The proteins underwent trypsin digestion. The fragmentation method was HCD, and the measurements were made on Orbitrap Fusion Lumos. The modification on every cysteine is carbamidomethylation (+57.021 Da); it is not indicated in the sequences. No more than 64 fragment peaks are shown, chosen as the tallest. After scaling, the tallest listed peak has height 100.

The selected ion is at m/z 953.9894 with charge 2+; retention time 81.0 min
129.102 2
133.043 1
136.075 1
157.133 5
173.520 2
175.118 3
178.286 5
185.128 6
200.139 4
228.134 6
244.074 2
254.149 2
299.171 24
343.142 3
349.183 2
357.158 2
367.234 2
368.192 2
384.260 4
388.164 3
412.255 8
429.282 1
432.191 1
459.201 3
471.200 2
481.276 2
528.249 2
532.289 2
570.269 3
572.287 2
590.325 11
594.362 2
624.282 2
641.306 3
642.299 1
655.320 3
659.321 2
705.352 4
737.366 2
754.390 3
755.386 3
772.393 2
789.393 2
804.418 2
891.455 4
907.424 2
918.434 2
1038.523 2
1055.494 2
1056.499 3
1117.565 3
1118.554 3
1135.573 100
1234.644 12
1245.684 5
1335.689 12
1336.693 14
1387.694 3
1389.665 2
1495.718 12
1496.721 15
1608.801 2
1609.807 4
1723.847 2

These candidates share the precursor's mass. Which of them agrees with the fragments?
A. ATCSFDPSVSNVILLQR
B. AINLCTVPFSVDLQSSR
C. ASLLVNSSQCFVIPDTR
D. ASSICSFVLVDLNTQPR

B, i.e. AINLCTVPFSVDLQSSR. Matched b and y ions per candidate: 1 for A, 16 for B, 3 for C and 1 for D.

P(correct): 99%
Fragment ions:
imm. C(cam)	133.043
a2	157.133
y1	175.118
b2	185.128
int IN-28	200.139
int IN	228.134
b3	299.171
y3	349.183
a4	384.260
int NLC	388.164
b4	412.255
b5	572.287
y5	590.325
b6-18	655.320
y6	705.352
b7-18	754.390
y7	804.418
y8	891.455
y9	1038.523
y10-18	1117.565
y10-17	1118.554
y10	1135.573
y11	1234.644
y12	1335.689
y12 iso1	1336.693
y13	1495.718
y13 iso1	1496.721
y14	1608.801